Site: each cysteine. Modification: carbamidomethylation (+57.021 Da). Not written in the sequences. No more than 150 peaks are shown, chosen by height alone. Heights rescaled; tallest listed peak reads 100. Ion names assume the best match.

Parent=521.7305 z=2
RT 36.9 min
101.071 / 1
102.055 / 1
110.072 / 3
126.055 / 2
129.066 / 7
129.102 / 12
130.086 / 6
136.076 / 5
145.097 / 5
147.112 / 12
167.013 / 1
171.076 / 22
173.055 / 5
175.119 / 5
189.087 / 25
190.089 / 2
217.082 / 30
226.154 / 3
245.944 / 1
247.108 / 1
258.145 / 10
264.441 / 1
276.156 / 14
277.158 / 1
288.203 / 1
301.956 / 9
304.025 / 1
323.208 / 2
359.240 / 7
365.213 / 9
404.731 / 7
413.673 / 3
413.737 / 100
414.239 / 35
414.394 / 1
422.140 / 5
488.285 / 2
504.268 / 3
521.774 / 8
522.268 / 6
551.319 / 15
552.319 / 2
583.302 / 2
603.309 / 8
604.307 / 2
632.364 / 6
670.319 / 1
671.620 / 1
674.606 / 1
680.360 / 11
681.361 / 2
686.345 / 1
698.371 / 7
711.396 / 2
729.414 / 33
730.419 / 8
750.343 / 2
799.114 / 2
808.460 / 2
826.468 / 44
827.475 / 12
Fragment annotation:
mz,ion
102.055,a1
136.076,Imm-Y
175.119,y1
288.203,y2
359.240,y3
422.140,b3-18
488.285,y4
603.309,y5
604.307,y5 13C
686.345,y6-64
750.343,y6
Possible peptides:
* EYM(ox)DEALR (0.90)
Elemental formula: C43H67N11O17S | Monoisotopic mass: 1041.4437 Da | Share of listed intensity explained: 8% | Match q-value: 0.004 | Neutral mass: 1041.446 Da | Order not fixed by the main ion series: E1-Y2

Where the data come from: Organism of origin: Arabidopsis thaliana. Sample details: strain: Columbia-0; genotype: wild type. Proteolytic enzyme: trypsin. Instrument used: Q Exactive HF. Fragmentation used: HCD.